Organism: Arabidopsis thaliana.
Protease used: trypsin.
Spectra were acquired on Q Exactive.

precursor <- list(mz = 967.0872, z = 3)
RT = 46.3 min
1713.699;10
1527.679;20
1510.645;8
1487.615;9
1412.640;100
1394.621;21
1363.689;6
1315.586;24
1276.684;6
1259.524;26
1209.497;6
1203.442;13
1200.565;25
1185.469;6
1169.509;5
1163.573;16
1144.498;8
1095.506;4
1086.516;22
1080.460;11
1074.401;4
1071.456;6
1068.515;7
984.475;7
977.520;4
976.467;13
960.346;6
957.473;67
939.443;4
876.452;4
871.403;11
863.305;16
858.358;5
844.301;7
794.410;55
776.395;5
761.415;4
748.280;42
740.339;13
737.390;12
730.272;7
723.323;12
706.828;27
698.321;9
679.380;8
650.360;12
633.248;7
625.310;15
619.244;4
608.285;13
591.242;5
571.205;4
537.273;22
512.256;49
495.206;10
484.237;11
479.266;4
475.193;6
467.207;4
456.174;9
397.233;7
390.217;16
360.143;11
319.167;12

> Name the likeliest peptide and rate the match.
NNPWLDPFDSGEDPDNEYGSLFADGK
Probability: 0.99
Not ruled out: -

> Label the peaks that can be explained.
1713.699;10 y16
1527.679;20 y14
1510.645;8 y14-NH3
1487.615;9 b13
1412.640;100 y13
1394.621;21 y13-H2O
1363.689;6 ?
1315.586;24 y12
1276.684;6 ?
1259.524;26 ?
1209.497;6 ?
1203.442;13 ?
1200.565;25 y11
1185.469;6 ?
1169.509;5 b10-NH3
1163.573;16 ?
1144.498;8 ?
1095.506;4 ?
1086.516;22 y10
1080.460;11 y20^2+
1074.401;4 ?
1071.456;6 y20-H2O^2+
1068.515;7 y10-H2O
984.475;7 b8
977.520;4 ?
976.467;13 ?
960.346;6 ?
957.473;67 y9
939.443;4 y9-H2O
876.452;4 ?
871.403;11 ?
863.305;16 ?
858.358;5 ?
844.301;7 ?
794.410;55 y8
776.395;5 y8-H2O
761.415;4 ?
748.280;42 ?
740.339;13 b6
737.390;12 y7
730.272;7 ?
723.323;12 b6-NH3
706.828;27 y13^2+
698.321;9 y13-NH3^2+
679.380;8 ?
650.360;12 y6
633.248;7 ?
625.310;15 b5
619.244;4 internal PDNEY
608.285;13 b5-NH3
591.242;5 ?
571.205;4 ?
537.273;22 y5
512.256;49 internal PWLD
495.206;10 b4-NH3
484.237;11 ?
479.266;4 ?
475.193;6 ?
467.207;4 ?
456.174;9 internal PDNE
397.233;7 ?
390.217;16 ?
360.143;11 ?
319.167;12 y3